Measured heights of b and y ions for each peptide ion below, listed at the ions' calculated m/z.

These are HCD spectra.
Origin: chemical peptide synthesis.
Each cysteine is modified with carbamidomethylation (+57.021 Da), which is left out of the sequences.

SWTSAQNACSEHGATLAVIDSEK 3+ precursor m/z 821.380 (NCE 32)
[
	1687.796 0.031 <y16>
	1616.758 0.050 <y15>
	1456.728 0.083 <y14>
	1369.696 0.039 <y13>
	1240.653 0.152 <y12>
	1158.514 0.023 <b22(2+)>
	1103.594 0.317 <y11>
	1095.011 0.375 <y21(2+)>
	1050.476 0.014 <b20(2+)>
	1046.573 0.072 <y10>
	1044.487 0.287 <y20(2+)>
	1000.971 0.210 <y19(2+)>
	992.963 0.017 <b19(2+)>
	975.536 0.127 <y9>
	965.452 0.156 <y18(2+)>
	901.423 0.291 <y17(2+)>
	874.488 0.087 <y8>
	844.401 0.182 <y16(2+)>
	808.883 0.154 <y15(2+)>
	761.404 0.203 <y7>
	728.868 0.046 <y14(2+)>
	690.367 0.190 <y6>
	661.294 0.010 <b6>
	620.830 0.114 <y12(2+)>
	591.298 0.387 <y5>
	533.235 0.013 <b5>
	478.214 0.416 <y4>
	375.166 0.122 <b3>
	363.187 0.451 <y3>
	276.155 0.078 <y2>
	274.119 1.000 <b2>
	147.113 0.157 <y1>
]

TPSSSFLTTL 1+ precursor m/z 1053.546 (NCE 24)
[
	952.499 0.072 <y9>
	922.452 0.459 <b9>
	855.446 0.070 <y8>
	821.404 0.754 <b8>
	768.414 0.039 <y7>
	720.356 1.000 <b7>
	681.382 0.036 <y6>
	607.272 0.358 <b6>
	594.350 0.045 <y5>
	460.204 0.116 <b5>
	373.172 0.033 <b4>
	334.197 0.017 <y3>
	286.140 0.012 <b3>
	199.108 0.025 <b2>
]

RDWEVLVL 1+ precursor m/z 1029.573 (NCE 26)
[
	898.478 1.000 <b7>
	799.410 0.355 <b6>
	686.326 0.243 <b5>
	587.257 0.565 <b4>
	272.135 0.613 <b2>
]

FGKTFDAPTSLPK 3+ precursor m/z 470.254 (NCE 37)
[
	713.419 0.065 <y7>
	696.335 0.067 <b6>
	642.382 0.202 <y6>
	545.329 0.242 <y5>
	444.282 0.143 <y4>
	434.240 0.117 <b4>
	357.250 0.062 <y3>
	348.671 0.055 <b6(2+)>
	333.192 0.093 <b3>
	321.695 0.178 <y6(2+)>
	244.166 1.000 <y2>
	205.097 0.083 <b2>
	147.113 0.474 <y1>
]

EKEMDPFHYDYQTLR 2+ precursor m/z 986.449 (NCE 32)
[
	1797.779 0.012 <b14>
	1714.753 0.022 <y13>
	1585.710 0.067 <y12>
	1583.647 0.007 <b12>
	1454.670 0.124 <y11>
	1339.643 1.000 <y10>
	1292.525 0.052 <b10>
	1242.590 0.070 <y9>
	1177.498 0.029 <b9>
	1095.522 0.277 <y8>
	1014.435 0.062 <b8>
	958.463 0.365 <y7>
	921.928 0.069 <y14(2+)>
	877.376 0.039 <b7>
	857.880 0.134 <y13(2+)>
	795.400 0.156 <y6>
	793.359 0.086 <y12(2+)>
	730.308 0.009 <b6>
	727.839 0.058 <y11(2+)>
	680.373 0.386 <y5>
	670.325 0.309 <y10(2+)>
	633.255 0.272 <b5>
	621.799 0.040 <y9(2+)>
	548.265 0.167 <y8(2+)>
	518.228 0.049 <b4>
	517.309 0.035 <y4>
	389.251 0.046 <y3>
	387.187 0.176 <b3>
	288.203 0.030 <y2>
	258.145 0.079 <b2>
	175.119 0.108 <y1>
]

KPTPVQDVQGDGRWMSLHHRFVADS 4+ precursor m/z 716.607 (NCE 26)
[
	1171.048 0.091 <y20(2+)>
	1017.005 0.197 <b18(2+)>
	999.971 0.289 <y17(2+)>
	948.475 0.425 <b17(2+)>
	935.942 0.355 <y16(2+)>
	920.126 0.334 <b24(3+)>
	912.442 0.727 <y24(3+)>
	907.431 0.121 <y15(2+)>
	891.933 0.146 <b16(2+)>
	881.784 0.163 <b23(3+)>
	880.091 0.524 <y23(3+)>
	865.478 0.116 <b8>
	849.918 0.117 <y14(2+)>
	846.408 1.000 <y22(3+)>
	831.411 0.383 <y7>
	766.409 0.500 <b7>
	724.025 0.135 <b19(3+)>
	700.006 0.291 <y18(3+)>
	694.352 0.247 <y6>
	689.857 0.112 <b13(2+)>
	678.339 0.195 <b18(3+)>
	666.983 0.117 <y17(3+)>
	566.948 0.526 <y14(3+)>
	541.281 0.074 <y9(2+)>
	484.738 0.351 <y8(2+)>
	416.209 0.261 <y7(2+)>
	383.708 0.120 <b7(2+)>
	327.203 0.166 <b3>
	226.155 0.476 <b2>
	221.077 0.137 <y2>
	106.050 0.225 <y1>
]

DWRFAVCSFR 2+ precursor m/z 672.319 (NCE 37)
[
	1169.520 0.009 <b9>
	1022.451 0.021 <b8>
	935.419 0.014 <b7>
	886.424 0.228 <y7>
	775.389 0.057 <b6>
	739.356 0.118 <y6>
	676.320 0.039 <b5>
	668.318 0.060 <y5>
	614.806 1.000 <y9(2+)>
	605.283 0.011 <b4>
	569.250 0.045 <y4>
	521.766 0.044 <y8(2+)>
	458.215 0.037 <b3>
	409.219 0.029 <y3>
	388.198 0.005 <b6(2+)>
	338.664 0.005 <b5(2+)>
	322.187 0.020 <y2>
	302.114 0.058 <b2>
	175.119 0.215 <y1>
]

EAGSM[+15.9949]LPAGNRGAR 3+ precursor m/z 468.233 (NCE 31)
[
	798.433 0.009 <y8>
	773.350 0.007 <b8>
	701.380 0.006 <y7>
	637.325 0.034 <y13(2+)>
	601.807 0.229 <y12(2+)>
	573.296 0.061 <y11(2+)>
	529.780 0.152 <y10(2+)>
	456.262 0.443 <y9(2+)>
	399.720 1.000 <y8(2+)>
	351.194 0.043 <y7(2+)>
	315.675 0.028 <y6(2+)>
	303.178 0.009 <y3>
	258.108 0.006 <b3>
	201.087 0.027 <b2>
	175.119 0.041 <y1>
]

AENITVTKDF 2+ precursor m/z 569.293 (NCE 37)
[
	972.500 0.024 <b9>
	937.499 0.078 <y8>
	823.456 0.062 <y7>
	729.378 0.007 <b7>
	710.372 0.503 <y6>
	628.330 0.009 <b6>
	609.324 0.209 <y5>
	510.256 0.733 <y4>
	428.214 0.070 <b4>
	409.208 0.629 <y3>
	315.130 0.943 <b3>
	281.113 0.122 <y2>
	201.087 1.000 <b2>
	166.086 0.206 <y1>
]

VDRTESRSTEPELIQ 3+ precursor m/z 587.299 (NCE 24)
[
	1161.549 0.001 <b10>
	807.410 1.000 <b14(2+)>
	750.868 0.676 <b13(2+)>
	694.326 0.233 <b12(2+)>
	629.805 0.005 <b11(2+)>
	601.294 0.007 <b5>
	599.340 0.006 <y5>
	581.278 0.055 <b10(2+)>
	516.757 0.002 <b9(2+)>
	422.717 0.001 <b7(2+)>
	373.245 0.008 <y3>
	371.204 0.002 <b3>
	260.160 0.172 <y2>
	147.076 0.857 <y1>
]

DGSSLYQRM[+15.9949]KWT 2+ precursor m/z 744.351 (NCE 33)
[
	1228.614 0.088 <y9>
	1182.557 0.357 <b10>
	1141.582 0.145 <y8>
	1054.462 0.138 <b9>
	1028.498 0.651 <y7>
	907.427 0.290 <b8>
	865.435 0.367 <y6>
	751.326 0.041 <b7>
	737.376 0.284 <y5>
	686.838 0.292 <y11(2+)>
	684.822 1.000 <b11(2+)>
	658.327 0.144 <y10(2+)>
	623.267 0.086 <b6>
	614.811 0.185 <y9(2+)>
	591.782 0.122 <b10(2+)>
	571.295 0.139 <y8(2+)>
	514.753 0.203 <y7(2+)>
	460.204 0.261 <b5>
	434.240 0.151 <y3>
	433.221 0.058 <y6(2+)>
	347.120 0.356 <b4>
	306.145 0.614 <y2>
	260.088 0.538 <b3>
	173.056 0.568 <b2>
	120.066 0.084 <y1>
]

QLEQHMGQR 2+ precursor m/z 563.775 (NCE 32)
[
	998.484 0.088 <y8>
	885.400 1.000 <y7>
	824.372 0.053 <b7>
	756.357 0.539 <y6>
	628.298 0.897 <y5>
	499.745 0.210 <y8(2+)>
	491.239 0.851 <y4>
	443.203 0.115 <y7(2+)>
	378.682 0.083 <y6(2+)>
	371.193 0.142 <b3>
	360.199 0.760 <y3>
	314.653 0.242 <y5(2+)>
	303.178 0.054 <y2>
	242.150 0.176 <b2>
	175.119 0.238 <y1>
]

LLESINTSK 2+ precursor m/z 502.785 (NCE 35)
[
	891.478 0.280 <y8>
	778.394 1.000 <y7>
	649.352 0.516 <y6>
	562.320 0.122 <y5>
	449.235 0.263 <y4>
	443.250 0.037 <b4>
	335.193 0.171 <y3>
	234.145 0.115 <y2>
	227.175 0.487 <b2>
	225.121 0.036 <y4(2+)>
	147.113 0.454 <y1>
]

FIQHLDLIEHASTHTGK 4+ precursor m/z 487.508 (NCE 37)
[
	1308.654 0.074 <y12>
	1080.543 0.116 <y10>
	967.459 0.400 <y9>
	867.472 0.223 <b7>
	838.417 0.502 <y8>
	779.902 0.194 <y14(2+)>
	754.388 0.271 <b6>
	711.373 0.260 <y13(2+)>
	702.867 0.080 <b12(2+)>
	701.358 1.000 <y7>
	654.831 0.342 <y12(2+)>
	630.321 0.769 <y6>
	597.317 0.235 <y11(2+)>
	543.289 0.169 <y5>
	540.775 0.066 <y10(2+)>
	526.277 0.159 <b4>
	520.271 0.290 <y14(3+)>
	484.233 0.214 <y9(2+)>
	442.241 0.427 <y4>
	419.712 0.708 <y8(2+)>
	389.218 0.059 <b3>
	305.182 0.888 <y3>
	261.160 0.179 <b2>
	204.134 0.698 <y2>
	147.113 0.482 <y1>
]